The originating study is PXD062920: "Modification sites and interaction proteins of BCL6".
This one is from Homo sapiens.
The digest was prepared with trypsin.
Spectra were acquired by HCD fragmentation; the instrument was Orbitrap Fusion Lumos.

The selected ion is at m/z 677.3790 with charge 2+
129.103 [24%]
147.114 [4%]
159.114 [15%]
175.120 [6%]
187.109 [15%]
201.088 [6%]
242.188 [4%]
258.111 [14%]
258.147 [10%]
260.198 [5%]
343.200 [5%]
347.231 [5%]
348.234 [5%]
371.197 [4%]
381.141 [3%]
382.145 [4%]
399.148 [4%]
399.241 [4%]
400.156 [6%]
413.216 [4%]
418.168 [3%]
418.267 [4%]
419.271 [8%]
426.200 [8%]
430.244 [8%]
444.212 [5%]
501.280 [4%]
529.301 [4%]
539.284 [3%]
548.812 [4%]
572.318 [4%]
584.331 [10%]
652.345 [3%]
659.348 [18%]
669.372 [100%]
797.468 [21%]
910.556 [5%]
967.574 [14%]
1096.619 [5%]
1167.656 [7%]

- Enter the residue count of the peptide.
  Number of residues: 14.

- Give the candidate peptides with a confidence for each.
  1) SVAEGLKPAAPSAR (very high, 99%)

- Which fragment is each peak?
  159.11 a2
175.12 y1
187.11 b2
201.09 internal AE
242.19 internal LK
258.11 internal AEG
258.15 b3
343.20 b7²⁺
371.20 internal AEGL
399.24 y8²⁺
413.22 y4-NH3
426.20 b5-H2O
430.24 y4
444.21 b5
501.28 y5
539.28 b6-H2O
548.81 y11²⁺
572.32 y6
584.33 y12²⁺
652.35 y7-NH3
669.37 y7
797.47 y8
910.56 y9
967.57 y10
1096.62 y11
1167.66 y12

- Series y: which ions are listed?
  y1, y4, y5, y6, y7, y8, y9, y10, y11 and y12.

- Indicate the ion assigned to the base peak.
  That's y7 at m/z 669.372, in other words the last 7 residues (PAAPSAR), charge 1+.

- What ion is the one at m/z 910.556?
  Ion y9 is the peak at m/z 910.556: the last 9 residues (LKPAAPSAR), charge 1+.

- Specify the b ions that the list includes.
  b2, b3, b5 and b7.